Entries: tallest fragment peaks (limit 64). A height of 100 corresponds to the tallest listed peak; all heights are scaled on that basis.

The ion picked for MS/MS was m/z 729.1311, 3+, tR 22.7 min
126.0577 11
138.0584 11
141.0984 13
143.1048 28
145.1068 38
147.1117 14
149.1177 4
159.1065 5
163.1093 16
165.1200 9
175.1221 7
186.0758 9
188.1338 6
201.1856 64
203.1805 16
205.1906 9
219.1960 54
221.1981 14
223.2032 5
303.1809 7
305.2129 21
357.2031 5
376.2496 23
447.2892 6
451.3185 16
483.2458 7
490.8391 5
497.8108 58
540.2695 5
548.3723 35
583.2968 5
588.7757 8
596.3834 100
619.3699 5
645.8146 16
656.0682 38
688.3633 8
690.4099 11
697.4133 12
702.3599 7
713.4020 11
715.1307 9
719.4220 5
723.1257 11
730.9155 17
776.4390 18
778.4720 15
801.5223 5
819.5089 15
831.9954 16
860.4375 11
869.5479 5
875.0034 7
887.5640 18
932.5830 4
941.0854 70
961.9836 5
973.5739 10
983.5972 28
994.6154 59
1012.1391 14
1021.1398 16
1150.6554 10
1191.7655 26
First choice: [iTRAQ8plex]-AAK[iTRAQ8plex]DPNK[iTRAQ8plex]PK[iTRAQ8plex]
ID confidence: 99%
Other possibilities: none
Bonds covered: 6 of 8 | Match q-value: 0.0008 | Observed mass: 2184.371 Da | Order not shown by the fragments: K3-D4, P5-N6
Peak annotations:
mz,ion
305.2129,intact tag
376.2496,b1
447.2892,b2
451.3185,y1
490.8391,y3 2+
497.8108,b4 2+
548.3723,y2
596.3834,y5 2+
619.3699,int(AK[iTRAQ8plex]D)
723.1257,p-H2O 3+
819.5089,b7 2+
994.6154,b4
1191.7655,y5

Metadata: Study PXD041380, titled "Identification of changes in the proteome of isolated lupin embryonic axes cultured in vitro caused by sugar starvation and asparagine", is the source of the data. Species in the dataset: Lupinus albus and Lupinus mutabilis. Sample details: material: embryonic axes; time: 96 h in vitro culture; medium: Heller medium. Proteolysis was carried out with trypsin. Tandem mass spectra were obtained on Q Exactive.